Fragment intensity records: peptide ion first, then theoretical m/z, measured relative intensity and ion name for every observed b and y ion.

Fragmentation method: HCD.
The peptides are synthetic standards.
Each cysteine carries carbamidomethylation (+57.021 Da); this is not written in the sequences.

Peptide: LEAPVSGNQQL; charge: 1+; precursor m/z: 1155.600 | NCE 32
243.1339 (460) <b2>
260.1605 (210) <y2>
314.1711 (320) <b3>
388.2191 (150) <y3>
411.2238 (100) <b4>
502.2620 (70) <y4>
510.2922 (170) <b5>
597.3243 (110) <b6>
646.3155 (290) <y6>
768.3887 (170) <b8>
842.4366 (999) <y8>
896.4472 (350) <b9>
913.4738 (320) <y9>
1024.5059 (70) <b10>

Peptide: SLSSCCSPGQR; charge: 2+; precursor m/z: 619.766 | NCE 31
175.1190 (90) <y1>
201.1234 (480) <b2>
288.1554 (140) <b3>
303.1775 (20) <y2>
360.1990 (30) <y3>
432.6762 (300) <y7++>
457.2518 (609) <y4>
476.1922 (130) <y8++>
519.7082 (350) <y9++>
535.2181 (20) <b5>
544.2838 (410) <y5>
576.2502 (30) <y10++>
704.3145 (739) <y6>
864.3451 (569) <y7>
951.3771 (500) <y8>
1038.4092 (999) <y9>

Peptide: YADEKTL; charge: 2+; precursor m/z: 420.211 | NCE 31
132.1019 (252) <y1>
233.1496 (363) <y2>
235.1077 (706) <b2>
350.1347 (222) <b3>
361.2445 (878) <y3>
479.1772 (131) <b4>
490.2871 (605) <y4>
605.3141 (787) <y5>
676.3512 (999) <y6>
708.3199 (141) <b6>

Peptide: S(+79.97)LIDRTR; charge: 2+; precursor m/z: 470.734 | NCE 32
175.1190 (342) <y1>
274.1510 (224) <y4++>
276.1666 (171) <y2>
281.0897 (13) <b2>
330.6930 (342) <y5++>
387.2350 (999) <y6++>
432.2677 (92) <y3>
547.2947 (118) <y4>
660.3787 (66) <y5>

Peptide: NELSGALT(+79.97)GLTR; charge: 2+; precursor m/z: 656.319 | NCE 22
175.1190 (50) <y1>
244.0928 (659) <b2>
276.1666 (130) <y2>
357.1768 (529) <b3>
444.2089 (240) <b4>
446.2722 (120) <y4>
478.2341 (30) <y9++>
501.2303 (20) <b5>
534.7761 (250) <y10++>
572.2675 (100) <b6>
599.2974 (50) <y11++>
627.2862 (110) <y5>
685.3515 (40) <b7>
740.3702 (200) <y6>
811.4073 (120) <y7>
866.3655 (10) <b8>
868.4288 (519) <y8>
955.4608 (999) <y9>
1036.4711 (30) <b10>
1068.5449 (529) <y10>

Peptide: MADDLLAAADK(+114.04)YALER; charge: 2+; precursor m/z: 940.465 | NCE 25
175.1190 (100) <y1>
203.0849 (30) <b2>
304.1616 (120) <y2>
318.1118 (50) <b3>
417.2456 (130) <y3>
433.1388 (190) <b4>
488.2827 (150) <y4>
546.2228 (290) <b5>
651.3461 (150) <y5>
659.3069 (280) <b6>
667.8568 (40) <y11++>
724.3988 (60) <y12++>
730.3440 (230) <b7>
781.9123 (40) <y13++>
801.3811 (200) <b8>
839.4258 (90) <y14++>
872.4182 (80) <b9>
874.9443 (50) <y15++>
893.4839 (140) <y6>
1008.5109 (300) <y7>
1079.5480 (649) <y8>
1150.5851 (819) <y9>
1221.6222 (999) <y10>
1334.7063 (380) <y11>
1392.6464 (50) <b12>
1447.7904 (40) <y12>
1463.6835 (40) <b13>
1576.7676 (40) <b14>
1705.8102 (40) <b15>

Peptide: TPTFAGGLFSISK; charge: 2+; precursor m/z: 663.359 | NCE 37
147.1128 (210) <y1>
199.1077 (999) <b2>
234.1448 (759) <y2>
300.1554 (260) <b3>
347.2289 (230) <y3>
434.2609 (519) <y4>
447.2238 (100) <b4>
518.2609 (50) <b5>
581.3293 (350) <y5>
612.8348 (50) <y12++>
632.3038 (60) <b7>
694.4134 (70) <y6>
745.3879 (120) <b8>
751.4349 (140) <y7>
808.4564 (639) <y8>
879.4935 (689) <y9>
892.4564 (10) <b9>
979.4883 (10) <b10>
1026.5619 (400) <y10>
1127.6095 (260) <y11>
1224.6624 (20) <y12>